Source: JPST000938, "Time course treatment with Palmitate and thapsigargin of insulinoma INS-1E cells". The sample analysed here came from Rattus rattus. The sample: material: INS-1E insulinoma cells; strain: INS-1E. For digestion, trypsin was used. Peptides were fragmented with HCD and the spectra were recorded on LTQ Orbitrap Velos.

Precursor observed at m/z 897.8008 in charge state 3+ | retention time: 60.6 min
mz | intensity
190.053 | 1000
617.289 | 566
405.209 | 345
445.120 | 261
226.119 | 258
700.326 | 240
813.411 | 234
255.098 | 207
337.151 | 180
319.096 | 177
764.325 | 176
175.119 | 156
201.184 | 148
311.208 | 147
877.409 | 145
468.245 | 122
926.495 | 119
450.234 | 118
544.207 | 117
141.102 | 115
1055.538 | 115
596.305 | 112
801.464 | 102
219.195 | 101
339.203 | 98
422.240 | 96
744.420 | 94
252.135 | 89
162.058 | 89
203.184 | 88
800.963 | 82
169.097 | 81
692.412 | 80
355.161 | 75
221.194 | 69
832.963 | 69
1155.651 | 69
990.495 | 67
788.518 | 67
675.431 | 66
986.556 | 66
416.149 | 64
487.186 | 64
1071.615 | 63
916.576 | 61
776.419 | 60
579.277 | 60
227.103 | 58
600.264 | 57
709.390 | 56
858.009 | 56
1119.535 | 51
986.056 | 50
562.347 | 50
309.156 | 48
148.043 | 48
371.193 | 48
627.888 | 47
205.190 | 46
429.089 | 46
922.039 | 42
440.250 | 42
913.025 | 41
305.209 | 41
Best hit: [Acetyl]-M[Oxidation]EPAGLEQILK[iTRAQ8plex]ELLM[Oxidation]PDTER
Certainty: secure
PTMs: acetylation on the N-terminus, oxidation on M1, an iTRAQ 8-plex tag on K11 and oxidation on M15 | Molecular formula: C109[13C]7H195N28[15N]O39S2 | Share of listed intensity explained: 72% | Cleavages seen: 14 of 19 | Order not shown by the fragments: L6-I9, P16-D17, T18-E19
Peak labels: internal-PA-CO (141.10), a1 (162.06), internal-PA (169.10), y1 (175.12), b1 (190.05), internal-PAG (226.12), internal-EP (227.10), b2-CH4SO (255.10), whole tag (305.21), b2 (319.10), internal-PAGL (339.20), internal-EPAG (355.16), internal-LEQ (371.19), y3 (405.21), b3 (416.15), internal-PAGLE (468.25), b4 (487.19), b5 (544.21), internal-K[iTRAQ8plex]E (562.35), internal-PAGLEQ (596.31), y5-NH3 (600.26), y5 (617.29), internal-LK[iTRAQ8plex]E (675.43), y6-CH4SO (700.33), y10-CH4SO^2 (744.42), y6 (764.33), y10^2 (776.42), internal-ILK[iTRAQ8plex]E (788.52), y11-CH4SO^2 (800.96), y11-CH4SO^2 13C (801.46), y7-CH4SO (813.41), y11^2 (832.96), y7 (877.41), y8-CH4SO (926.50), y8 (990.50), y9-CH4SO (1055.54), y9 (1119.54)